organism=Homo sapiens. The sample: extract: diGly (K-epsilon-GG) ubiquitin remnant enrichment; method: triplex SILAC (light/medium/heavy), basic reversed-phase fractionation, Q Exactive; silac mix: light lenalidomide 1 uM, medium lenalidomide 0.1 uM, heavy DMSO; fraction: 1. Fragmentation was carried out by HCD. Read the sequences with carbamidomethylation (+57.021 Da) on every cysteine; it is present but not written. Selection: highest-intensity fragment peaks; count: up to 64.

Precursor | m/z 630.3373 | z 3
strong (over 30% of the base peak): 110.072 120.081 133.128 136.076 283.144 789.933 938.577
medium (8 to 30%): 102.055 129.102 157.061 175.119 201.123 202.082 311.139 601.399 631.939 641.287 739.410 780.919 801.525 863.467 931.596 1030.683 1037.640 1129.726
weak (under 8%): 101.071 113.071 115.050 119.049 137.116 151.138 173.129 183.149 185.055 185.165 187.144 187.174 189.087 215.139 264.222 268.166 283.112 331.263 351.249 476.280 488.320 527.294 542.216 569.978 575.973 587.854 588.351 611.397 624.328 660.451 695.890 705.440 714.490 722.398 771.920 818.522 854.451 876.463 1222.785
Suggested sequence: YFTSESHVHSLLSILR, 99%
Elemental formula: C86H133N23O25
Theoretical neutral mass: 1887.9843 Da
Share of listed intensity explained: 69%
Backbone bonds with an ion: 12 of 15
Source protein: Inositol hexakisphosphate and diphosphoinositol-pentakisphosphate kinase 2 (PPIP5K2, O43314)
Position in protein: 822-837
Protein's organism: Homo sapiens
Neutral mass: 1887.990 Da
Fragment matches: {"imm. Y": 136.076, "y_14(2+)": 789.933, "a_2": 283.144, "imm. F": 120.081, "y_8": 938.577, "imm. H": 110.072, "y_15(2+)": 863.467, "y_13(2+)": 739.410, "y_7": 801.525, "b_2": 311.139, "y_5": 601.399, "y_9": 1037.640, "y_14-18(2+)": 780.919, "imm. E": 102.055, "internal SL": 201.123, "y_1": 175.119, "y_12(2+)": 695.890, "y_4": 488.320, "internal SL-28": 173.129, "prec-18(3+)": 624.328, "y_15-18(2+)": 854.451, "y_6": 714.490, "y_10(2+)+i": 588.351, "y_10(2+)": 587.854, "internal TS": 189.087}